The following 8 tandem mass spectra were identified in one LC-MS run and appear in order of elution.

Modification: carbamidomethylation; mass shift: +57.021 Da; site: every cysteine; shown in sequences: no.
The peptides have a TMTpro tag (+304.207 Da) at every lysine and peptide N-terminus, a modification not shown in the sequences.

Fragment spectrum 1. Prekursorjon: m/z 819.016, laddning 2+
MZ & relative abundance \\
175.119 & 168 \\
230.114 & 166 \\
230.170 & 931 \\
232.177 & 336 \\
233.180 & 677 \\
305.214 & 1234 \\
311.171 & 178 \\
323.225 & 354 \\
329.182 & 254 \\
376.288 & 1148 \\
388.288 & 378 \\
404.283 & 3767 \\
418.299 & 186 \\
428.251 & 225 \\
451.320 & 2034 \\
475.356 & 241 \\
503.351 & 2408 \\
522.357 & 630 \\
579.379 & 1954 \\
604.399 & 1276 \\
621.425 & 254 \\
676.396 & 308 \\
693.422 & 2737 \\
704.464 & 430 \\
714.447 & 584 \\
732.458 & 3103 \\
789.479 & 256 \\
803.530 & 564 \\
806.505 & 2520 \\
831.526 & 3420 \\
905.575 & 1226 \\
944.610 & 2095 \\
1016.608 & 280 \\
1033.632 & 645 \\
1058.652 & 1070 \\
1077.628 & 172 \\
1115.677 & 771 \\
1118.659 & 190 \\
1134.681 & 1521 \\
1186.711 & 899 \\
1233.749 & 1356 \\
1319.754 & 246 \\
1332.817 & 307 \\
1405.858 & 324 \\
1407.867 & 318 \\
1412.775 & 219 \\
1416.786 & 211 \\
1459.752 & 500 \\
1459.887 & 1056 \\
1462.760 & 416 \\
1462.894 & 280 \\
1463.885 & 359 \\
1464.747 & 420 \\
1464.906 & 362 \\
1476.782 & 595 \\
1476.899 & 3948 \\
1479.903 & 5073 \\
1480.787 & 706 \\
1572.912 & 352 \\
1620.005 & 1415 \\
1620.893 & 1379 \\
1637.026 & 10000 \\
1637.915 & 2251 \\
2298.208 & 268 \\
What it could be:
1. VVTQVINGAK (very strong)
Chemical formula: C61[13C]14H131N15[15N]4O20; Explained intensity: 67%; Cleavages seen: 9 of 9; Order taken from the database: none
Labelled peaks: prec at 1637.026; b1 at 404.283; b5 at 831.526; b4 at 732.458; y4 at 693.422; y5 at 806.505; b2 at 503.351; b6 at 944.610; y1 at 451.320; y3 at 579.379; y8 at 1134.681; y9 at 1233.749; b3 at 604.399; whole tag at 305.214; y6 at 905.575; a1 at 376.288; b7 at 1058.652; b9 at 1186.711; b8 at 1115.677; y7 at 1033.632; y2 at 522.357; b4-H2O at 714.447; a5 at 803.530; a4 at 704.464; y4-NH3 at 676.396; y7-NH3 at 1016.608; y5-NH3 at 789.479; internal-VTQ at 329.182; a2 at 475.356; internal-VTQV at 428.251; internal-VTQ-H2O at 311.171; internal-TQ at 230.114

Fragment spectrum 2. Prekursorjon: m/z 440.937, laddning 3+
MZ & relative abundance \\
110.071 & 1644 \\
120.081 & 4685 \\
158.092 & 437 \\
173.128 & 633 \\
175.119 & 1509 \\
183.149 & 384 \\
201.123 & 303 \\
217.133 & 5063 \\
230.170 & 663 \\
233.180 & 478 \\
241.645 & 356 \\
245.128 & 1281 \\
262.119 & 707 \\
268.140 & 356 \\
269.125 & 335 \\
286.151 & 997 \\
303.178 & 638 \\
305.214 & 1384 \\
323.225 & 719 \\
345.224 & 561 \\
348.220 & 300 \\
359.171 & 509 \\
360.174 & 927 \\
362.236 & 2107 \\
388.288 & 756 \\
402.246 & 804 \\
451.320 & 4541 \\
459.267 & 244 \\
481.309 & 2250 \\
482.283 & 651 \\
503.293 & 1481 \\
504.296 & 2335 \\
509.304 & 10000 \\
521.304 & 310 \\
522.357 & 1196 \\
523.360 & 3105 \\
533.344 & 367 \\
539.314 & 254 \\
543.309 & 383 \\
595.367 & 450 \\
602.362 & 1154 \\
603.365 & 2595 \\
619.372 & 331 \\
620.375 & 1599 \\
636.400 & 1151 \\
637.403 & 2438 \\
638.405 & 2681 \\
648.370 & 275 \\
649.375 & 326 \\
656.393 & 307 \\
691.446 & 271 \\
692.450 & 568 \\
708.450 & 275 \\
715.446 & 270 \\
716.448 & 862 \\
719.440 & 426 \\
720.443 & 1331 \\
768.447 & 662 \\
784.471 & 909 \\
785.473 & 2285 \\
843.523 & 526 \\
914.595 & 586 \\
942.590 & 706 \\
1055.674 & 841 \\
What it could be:
1. GFPLVTVQR (very strong)
Chemical formula: C55[13C]7H102N14[15N]2O15; Explained intensity: 36%; Cleavages seen: 8 of 8; Protein match: Leucyl-cystinyl aminopeptidase (Lnpep, P97629); Organism: Rattus norvegicus; Order taken from the database: none
Labelled peaks: b2 at 509.304; imm F at 120.081; a2 at 481.309; b1 at 362.236; y1 at 175.119; y4 at 503.293; whole tag at 305.214; y5 at 602.362; y2-NH3 at 286.151; y3 at 402.246; y2 at 303.178; y1-NH3 at 158.092; b4 at 719.440; a4 at 691.446; y6 at 715.446

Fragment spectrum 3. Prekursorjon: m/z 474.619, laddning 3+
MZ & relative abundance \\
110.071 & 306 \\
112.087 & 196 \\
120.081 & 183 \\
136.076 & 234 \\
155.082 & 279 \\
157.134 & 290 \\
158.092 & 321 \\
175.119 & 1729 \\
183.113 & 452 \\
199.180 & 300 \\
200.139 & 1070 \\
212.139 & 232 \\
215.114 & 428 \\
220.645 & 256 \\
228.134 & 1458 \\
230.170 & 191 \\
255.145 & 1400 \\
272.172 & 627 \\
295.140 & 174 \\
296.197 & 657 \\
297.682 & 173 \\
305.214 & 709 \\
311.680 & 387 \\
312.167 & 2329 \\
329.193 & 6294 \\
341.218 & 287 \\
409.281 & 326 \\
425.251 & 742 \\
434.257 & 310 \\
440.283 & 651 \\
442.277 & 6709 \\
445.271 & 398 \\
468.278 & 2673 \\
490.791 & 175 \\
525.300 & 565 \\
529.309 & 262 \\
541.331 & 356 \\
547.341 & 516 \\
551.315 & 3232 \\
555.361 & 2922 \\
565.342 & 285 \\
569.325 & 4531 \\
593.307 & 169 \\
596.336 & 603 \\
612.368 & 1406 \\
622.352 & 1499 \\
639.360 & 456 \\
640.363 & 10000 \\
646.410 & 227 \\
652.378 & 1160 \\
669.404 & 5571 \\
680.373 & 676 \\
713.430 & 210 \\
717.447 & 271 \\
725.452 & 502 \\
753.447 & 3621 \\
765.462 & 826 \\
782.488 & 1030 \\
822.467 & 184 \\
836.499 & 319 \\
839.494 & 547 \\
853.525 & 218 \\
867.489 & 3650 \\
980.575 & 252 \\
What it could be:
1. YTALNLIGPR (very strong)
Chemical formula: C59[13C]7H109N15[15N]2O17; Explained intensity: 88%; Cleavages seen: 9 of 9; Protein match: Pyruvate dehydrogenase phosphatase regulatory subunit, mitochondrial (Pdpr, A0A8I5ZQQ3); Organism: Rattus norvegicus; Order taken from the database: none
Labelled peaks: b3 at 640.363; y4 at 442.277; y3 at 329.193; y6 at 669.404; b2 at 569.325; b5 at 867.489; b4 at 753.447; b2-H2O at 551.315; y5 at 555.361; b1 at 468.278; y3-NH3 at 312.167; y1 at 175.119; b3-H2O at 622.352; internal-LN at 228.134; a3 at 612.368; y2-NH3 at 255.145; y6-NH3 at 652.378; internal-LN-CO at 200.139; y7 at 782.488; y7-NH3 at 765.462; y4-NH3 at 425.251; whole tag at 305.214; a1 at 440.283; y2 at 272.172; a5 at 839.494; a4 at 725.452; a2 at 541.331; y1-NH3 at 158.092; y8-NH3 at 836.499; internal-LNL at 341.218; internal-GP at 155.082; b6 at 980.575; imm Y at 136.076; y8 at 853.525; imm R-NH3 at 112.087

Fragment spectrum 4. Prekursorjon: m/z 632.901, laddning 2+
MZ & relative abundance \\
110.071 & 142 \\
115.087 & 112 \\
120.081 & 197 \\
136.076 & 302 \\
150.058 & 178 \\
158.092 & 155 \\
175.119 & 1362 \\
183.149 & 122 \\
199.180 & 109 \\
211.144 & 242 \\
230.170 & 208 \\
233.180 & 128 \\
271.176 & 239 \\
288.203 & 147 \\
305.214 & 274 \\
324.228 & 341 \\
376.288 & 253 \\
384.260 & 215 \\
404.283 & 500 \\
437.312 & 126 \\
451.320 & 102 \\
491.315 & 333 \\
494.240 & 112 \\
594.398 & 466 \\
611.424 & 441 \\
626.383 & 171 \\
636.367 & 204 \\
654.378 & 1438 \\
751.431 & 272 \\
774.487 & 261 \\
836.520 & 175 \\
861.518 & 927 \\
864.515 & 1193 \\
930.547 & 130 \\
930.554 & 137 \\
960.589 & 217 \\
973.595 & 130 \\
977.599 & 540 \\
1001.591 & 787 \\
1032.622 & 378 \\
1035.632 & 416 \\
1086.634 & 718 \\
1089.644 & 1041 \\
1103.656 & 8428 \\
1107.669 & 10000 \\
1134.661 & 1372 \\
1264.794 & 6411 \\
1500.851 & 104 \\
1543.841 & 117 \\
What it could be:
1. VSYPLLIR (very strong)
Chemical formula: C54[13C]7H102N12[15N]2O14; Explained intensity: 40%; Cleavages seen: 7 of 7; Protein match: Contactin-associated protein 1 (Cntnap1, P97846); Organism: Rattus norvegicus; Order taken from the database: none
Labelled peaks: prec at 1264.794; b3 at 654.378; y1 at 175.119; b5 at 864.515; y7 at 861.518; b6 at 977.599; b1 at 404.283; y5-NH3 at 594.398; y5 at 611.424; internal-PLL at 324.228; b2 at 491.315; imm Y at 136.076; whole tag at 305.214; b4 at 751.431; y6 at 774.487; a1 at 376.288; y2-NH3 at 271.176; y3-NH3 at 384.260; b3-H2O at 636.367; a5 at 836.520; a3 at 626.383; y1-NH3 at 158.092; y2 at 288.203; internal-PLLI at 437.312

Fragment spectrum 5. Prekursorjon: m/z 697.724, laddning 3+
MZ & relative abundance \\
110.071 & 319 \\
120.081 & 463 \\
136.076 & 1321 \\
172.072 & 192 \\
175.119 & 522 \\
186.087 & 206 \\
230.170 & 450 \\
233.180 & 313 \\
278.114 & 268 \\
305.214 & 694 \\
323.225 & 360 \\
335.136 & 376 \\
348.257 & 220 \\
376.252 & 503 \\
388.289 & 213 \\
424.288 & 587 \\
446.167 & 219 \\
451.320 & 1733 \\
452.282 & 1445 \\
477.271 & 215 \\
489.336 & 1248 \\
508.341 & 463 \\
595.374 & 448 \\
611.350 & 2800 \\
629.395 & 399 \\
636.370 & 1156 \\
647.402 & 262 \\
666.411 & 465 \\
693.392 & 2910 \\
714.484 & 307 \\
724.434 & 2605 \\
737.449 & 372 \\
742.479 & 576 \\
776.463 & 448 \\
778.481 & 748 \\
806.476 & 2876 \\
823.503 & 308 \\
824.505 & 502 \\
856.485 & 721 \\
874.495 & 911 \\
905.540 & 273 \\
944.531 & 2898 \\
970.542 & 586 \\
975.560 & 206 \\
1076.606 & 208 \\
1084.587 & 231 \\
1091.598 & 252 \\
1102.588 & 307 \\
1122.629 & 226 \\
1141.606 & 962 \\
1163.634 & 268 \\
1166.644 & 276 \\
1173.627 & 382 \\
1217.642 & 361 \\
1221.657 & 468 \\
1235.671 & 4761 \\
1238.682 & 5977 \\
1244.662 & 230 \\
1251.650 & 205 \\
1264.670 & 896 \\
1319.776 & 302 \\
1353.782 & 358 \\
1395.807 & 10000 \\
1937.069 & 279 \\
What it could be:
1. ALM[Oxidation]GLYNGQVLCK (very strong)
Chemical formula: C80[13C]14H157N19[15N]4O25S2; Explained intensity: 34%; Cleavages seen: 10 of 12; Protein match: Trifunctional enzyme subunit alpha, mitochondrial (Hadha, Q64428); Organism: Rattus norvegicus; Order taken from the database: N7-Q9
Labelled peaks: b4 at 693.392; b5 at 806.476; y2 at 611.350; y3 at 724.434; y1 at 451.320; imm Y at 136.076; b2 at 489.336; b3 at 636.370; a5 at 778.481; whole tag at 305.214; b5-CH4SO at 742.479; b1 at 376.252; b4-CH4SO at 629.395; internal-YNG at 335.136; y4 at 823.503; b6-CH4SO at 905.540; y7 at 1122.629; a1 at 348.257; b8-CH4SO at 1076.606

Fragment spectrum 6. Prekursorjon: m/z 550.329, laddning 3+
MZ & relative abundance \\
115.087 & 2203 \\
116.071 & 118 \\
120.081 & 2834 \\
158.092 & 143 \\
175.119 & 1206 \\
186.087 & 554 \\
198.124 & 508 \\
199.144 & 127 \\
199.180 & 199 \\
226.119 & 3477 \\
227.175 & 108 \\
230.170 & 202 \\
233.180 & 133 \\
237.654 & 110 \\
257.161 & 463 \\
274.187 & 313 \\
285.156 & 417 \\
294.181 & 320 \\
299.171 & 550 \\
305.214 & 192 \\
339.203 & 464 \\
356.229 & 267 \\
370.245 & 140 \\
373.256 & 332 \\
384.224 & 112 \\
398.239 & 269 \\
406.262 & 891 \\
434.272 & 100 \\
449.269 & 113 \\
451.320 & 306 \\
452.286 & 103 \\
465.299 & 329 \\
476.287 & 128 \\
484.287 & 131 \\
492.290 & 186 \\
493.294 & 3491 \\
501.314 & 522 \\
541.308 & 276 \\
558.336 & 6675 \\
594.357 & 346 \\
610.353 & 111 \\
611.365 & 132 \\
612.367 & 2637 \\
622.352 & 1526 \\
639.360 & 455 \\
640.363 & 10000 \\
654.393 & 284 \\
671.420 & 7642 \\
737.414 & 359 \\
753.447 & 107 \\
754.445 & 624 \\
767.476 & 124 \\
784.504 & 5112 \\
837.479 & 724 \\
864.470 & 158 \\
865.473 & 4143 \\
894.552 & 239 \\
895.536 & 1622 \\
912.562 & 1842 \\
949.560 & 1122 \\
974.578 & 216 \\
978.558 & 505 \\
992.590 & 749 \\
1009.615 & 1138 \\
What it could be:
1. TSFPQILGQVVR (very strong)
Chemical formula: C69[13C]7H126N18[15N]2O20; Explained intensity: 87%; Cleavages seen: 11 of 11; Protein match: GPI inositol-deacylase (Pgap1, Q765A7); Organism: Rattus norvegicus; Order taken from the database: none
Labelled peaks: b3 at 640.363; y6 at 671.420; y5 at 558.336; y7 at 784.504; b5 at 865.473; b2 at 493.294; internal-PQ at 226.119; imm F at 120.081; a3 at 612.367; y8 at 912.562; y8-NH3 at 895.536; y1 at 175.119; y9 at 1009.615; b1 at 406.262; y9-NH3 at 992.590; a5 at 837.479; internal-GQ at 186.087; internal-LGQ at 299.171; y4 at 501.314; internal-PQ-CO at 198.124; b6 at 978.558; internal-PQI at 339.203; y2-NH3 at 257.161; internal-GQV at 285.156; b4 at 737.414; y3 at 373.256; a2 at 465.299; y2 at 274.187; y6-NH3 at 654.393; y5-NH3 at 541.308; internal-LGQV at 398.239; y3-NH3 at 356.229; internal-IL-CO at 199.180; whole tag at 305.214; y1-NH3 at 158.092; y4-NH3 at 484.287; internal-VV at 199.144; y7-NH3 at 767.476; internal-GQVV at 384.224; internal-IL at 227.175; internal-PQIL at 452.286

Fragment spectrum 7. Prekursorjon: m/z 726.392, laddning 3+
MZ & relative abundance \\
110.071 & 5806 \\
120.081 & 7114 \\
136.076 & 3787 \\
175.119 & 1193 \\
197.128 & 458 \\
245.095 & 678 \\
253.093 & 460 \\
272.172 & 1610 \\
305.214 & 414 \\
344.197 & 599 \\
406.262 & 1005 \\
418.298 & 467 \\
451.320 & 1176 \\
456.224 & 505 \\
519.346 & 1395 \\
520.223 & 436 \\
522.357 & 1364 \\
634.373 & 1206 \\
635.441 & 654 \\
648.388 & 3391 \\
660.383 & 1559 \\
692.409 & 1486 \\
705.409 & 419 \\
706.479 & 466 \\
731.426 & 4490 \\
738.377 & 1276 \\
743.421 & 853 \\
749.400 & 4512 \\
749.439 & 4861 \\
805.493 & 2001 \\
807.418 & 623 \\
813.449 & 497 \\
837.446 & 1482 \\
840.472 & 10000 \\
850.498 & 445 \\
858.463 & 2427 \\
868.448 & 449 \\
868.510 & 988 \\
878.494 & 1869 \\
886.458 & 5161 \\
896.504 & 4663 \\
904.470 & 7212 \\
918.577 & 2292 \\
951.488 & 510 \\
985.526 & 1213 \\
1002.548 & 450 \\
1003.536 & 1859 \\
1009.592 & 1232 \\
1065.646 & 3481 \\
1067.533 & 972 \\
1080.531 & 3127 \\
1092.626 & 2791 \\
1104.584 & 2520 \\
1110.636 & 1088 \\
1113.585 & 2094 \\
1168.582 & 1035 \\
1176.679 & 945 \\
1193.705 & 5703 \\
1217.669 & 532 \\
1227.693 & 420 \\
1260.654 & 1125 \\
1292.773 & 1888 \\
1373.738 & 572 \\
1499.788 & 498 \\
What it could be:
1. TLETFLTYPM[Oxidation]FQIPR (very strong)
Chemical formula: C96[13C]7H158N20[15N]2O27S; Explained intensity: 59%; Cleavages seen: 12 of 14; Protein match: Ras-specific guanine nucleotide-releasing factor 1 (Rasgrf1, P28818); Organism: Rattus norvegicus; Order taken from the database: F11-I13
Labelled peaks: y7-CH4SO at 840.472; y7 at 904.470; imm F at 120.081; y14^2+ at 886.458; b4 at 749.439; b5 at 896.504; b4-H2O at 731.426; imm Y at 136.076; b3 at 648.388; b7-H2O at 1092.626; y9-CH4SO at 1104.584; b5-H2O at 878.494; y8-CH4SO at 1003.536; y2 at 272.172; y5 at 660.383; b2 at 519.346; b6 at 1009.592; y1 at 175.119; b7 at 1110.636; y9 at 1168.582; b1 at 406.262; a5 at 868.510; y8 at 1067.533; y6-CH4SO at 743.421; internal-PM[Oxidation] at 245.095; y6 at 807.418; y10-CH4SO at 1217.669; b10-H2O at 1499.788; internal-PM[Oxidation]FQ at 520.223; whole tag at 305.214

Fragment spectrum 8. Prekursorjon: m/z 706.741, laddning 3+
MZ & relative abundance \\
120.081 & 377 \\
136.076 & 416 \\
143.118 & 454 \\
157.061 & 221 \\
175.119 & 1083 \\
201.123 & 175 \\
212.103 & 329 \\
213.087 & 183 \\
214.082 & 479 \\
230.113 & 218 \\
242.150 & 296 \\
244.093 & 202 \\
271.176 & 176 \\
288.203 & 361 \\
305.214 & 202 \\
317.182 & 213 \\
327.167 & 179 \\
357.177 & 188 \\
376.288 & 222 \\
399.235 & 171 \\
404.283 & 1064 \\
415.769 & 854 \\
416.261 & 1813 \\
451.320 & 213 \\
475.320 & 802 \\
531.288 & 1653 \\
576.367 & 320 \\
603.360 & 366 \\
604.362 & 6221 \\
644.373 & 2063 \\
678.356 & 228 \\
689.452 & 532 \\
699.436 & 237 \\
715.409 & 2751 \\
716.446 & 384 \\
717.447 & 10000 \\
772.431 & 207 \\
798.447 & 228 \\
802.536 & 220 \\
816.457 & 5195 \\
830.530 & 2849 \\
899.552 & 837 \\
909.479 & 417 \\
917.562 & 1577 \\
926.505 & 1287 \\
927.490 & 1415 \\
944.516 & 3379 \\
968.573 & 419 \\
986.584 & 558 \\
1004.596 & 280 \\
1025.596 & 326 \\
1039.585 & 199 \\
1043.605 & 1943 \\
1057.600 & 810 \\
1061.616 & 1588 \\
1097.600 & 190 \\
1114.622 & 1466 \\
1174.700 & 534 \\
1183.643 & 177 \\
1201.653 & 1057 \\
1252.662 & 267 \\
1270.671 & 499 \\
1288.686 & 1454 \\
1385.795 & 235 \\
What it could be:
1. VAELLSSGLQTAIDQIR (very strong)
Chemical formula: C86[13C]7H161N23[15N]2O30; Explained intensity: 90%; Cleavages seen: 16 of 16; Protein match: Serine/threonine-protein kinase (Ulk1, D3ZMG0); Organism: Rattus norvegicus; Order taken from the database: none
Labelled peaks: b4 at 717.447; b3 at 604.362; y7 at 816.457; y8 at 944.516; b5 at 830.530; y6 at 715.409; y5 at 644.373; b8-H2O at 1043.605; y3 at 416.261; y4 at 531.288; b8 at 1061.616; b6 at 917.562; y10 at 1114.622; y12 at 1288.686; y8-NH3 at 927.490; y8-H2O at 926.505; y1 at 175.119; b1 at 404.283; y11 at 1201.653; b6-H2O at 899.552; y9 at 1057.600; b2 at 475.320; b7-H2O at 986.584; b9 at 1174.700; a4 at 689.452; y12-H2O at 1270.671; y2 at 288.203; internal-QT-H2O at 212.103; a3 at 576.367; internal-LQ at 242.150; b7 at 1004.596; b4-H2O at 699.436; b11-H2O at 1385.795; y7-H2O at 798.447; a1 at 376.288; a5 at 802.536; internal-QT at 230.113; whole tag at 305.214; internal-DQ at 244.093; y9-H2O at 1039.585; y10-NH3 at 1097.600; internal-IDQ at 357.177; y11-H2O at 1183.643; y2-NH3 at 271.176; internal-LS at 201.123; y3-NH3 at 399.235

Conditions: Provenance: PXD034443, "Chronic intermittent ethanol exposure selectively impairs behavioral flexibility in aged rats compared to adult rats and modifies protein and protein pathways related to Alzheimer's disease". The material is from Rattus norvegicus. Recorded for this sample: material: hippocampus; time: aged (70 weeks old at start); tmt mix: ethanol gavage and water gavage rats; fraction: 5. For digestion, trypsin was used. Acquired on Q Exactive HF.